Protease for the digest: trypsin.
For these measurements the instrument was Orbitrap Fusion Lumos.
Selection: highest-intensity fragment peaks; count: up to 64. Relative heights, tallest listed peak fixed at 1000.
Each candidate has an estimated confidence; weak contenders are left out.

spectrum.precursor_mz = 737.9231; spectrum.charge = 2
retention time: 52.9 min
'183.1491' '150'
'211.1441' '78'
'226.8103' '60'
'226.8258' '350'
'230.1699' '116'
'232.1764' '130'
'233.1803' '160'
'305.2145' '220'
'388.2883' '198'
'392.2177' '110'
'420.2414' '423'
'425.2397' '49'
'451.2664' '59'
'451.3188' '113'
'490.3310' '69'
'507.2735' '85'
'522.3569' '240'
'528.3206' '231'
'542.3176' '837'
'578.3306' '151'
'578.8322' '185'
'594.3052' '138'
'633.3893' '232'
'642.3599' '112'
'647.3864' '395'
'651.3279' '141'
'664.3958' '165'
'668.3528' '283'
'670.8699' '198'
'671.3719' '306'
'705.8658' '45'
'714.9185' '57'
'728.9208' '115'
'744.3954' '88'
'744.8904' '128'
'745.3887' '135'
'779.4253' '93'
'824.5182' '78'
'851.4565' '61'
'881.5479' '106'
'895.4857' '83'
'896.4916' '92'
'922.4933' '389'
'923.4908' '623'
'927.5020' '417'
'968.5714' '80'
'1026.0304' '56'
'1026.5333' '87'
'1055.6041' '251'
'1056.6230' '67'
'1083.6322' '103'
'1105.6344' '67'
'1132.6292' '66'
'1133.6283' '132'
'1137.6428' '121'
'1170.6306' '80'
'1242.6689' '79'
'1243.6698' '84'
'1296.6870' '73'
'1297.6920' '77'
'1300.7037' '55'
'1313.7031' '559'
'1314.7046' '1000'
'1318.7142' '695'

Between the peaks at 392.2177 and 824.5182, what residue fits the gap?
The gap is 432.3005, which matches lysine (K) with a TMTpro tag, residue mass 432.3021.

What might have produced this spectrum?
  [+304.2071]-DSSGK[+304.2071]PLY (99%)

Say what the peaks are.
392.2177 is y3, 824.5182 is y4, 881.5479 is y5, 968.5714 is y6, 1055.6041 is y7, 420.2414 is b1, 507.2735 is b2, 594.3052 is b3, 651.3279 is b4, 1083.6322 is b5, 542.3176 is b5++, 647.3864 is b7++, 728.9208 is parent-H2O++, 664.3958 is internal-SSGK[+304.2071], 305.2145 is cleaved tag

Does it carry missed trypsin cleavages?
No.

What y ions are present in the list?
y3, y4, y5, y6 and y7.

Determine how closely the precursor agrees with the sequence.
The m/z should be 737.9235 in theory, so the error is -0.5 ppm.